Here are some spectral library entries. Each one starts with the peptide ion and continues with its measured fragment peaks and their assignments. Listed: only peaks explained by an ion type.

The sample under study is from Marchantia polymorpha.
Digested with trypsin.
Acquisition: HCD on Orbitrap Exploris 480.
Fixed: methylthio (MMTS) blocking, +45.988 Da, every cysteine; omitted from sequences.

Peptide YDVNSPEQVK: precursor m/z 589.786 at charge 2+
[129.102, 14] y1-H2O
[130.086, 9] y1-NH3
[136.075, 100] Y immonium
[147.113, 15] y1
[185.092, 3] internal SP
[199.108, 3] internal PE-CO
[202.082, 4] internal NS
[214.118, 6] internal VN
[227.102, 6] internal PE
[228.134, 3] internal QV
[246.181, 4] y2
[251.102, 35] a2
[279.097, 58] b2
[355.160, 20] internal PEQ
[356.229, 4] y3-H2O
[357.213, 6] y3-NH3
[374.240, 6] y3
[378.166, 4] b3
[442.193, 8] internal SPEQ
[454.229, 5] internal PEQV
[600.334, 45] y5
[687.366, 32] y6
[783.403, 3] y7-H2O
[784.383, 11] y7-NH3
[801.409, 35] y7
[900.477, 21] y8
[998.481, 4] y9-NH3
[1015.505, 14] y9
Probability correct: 99%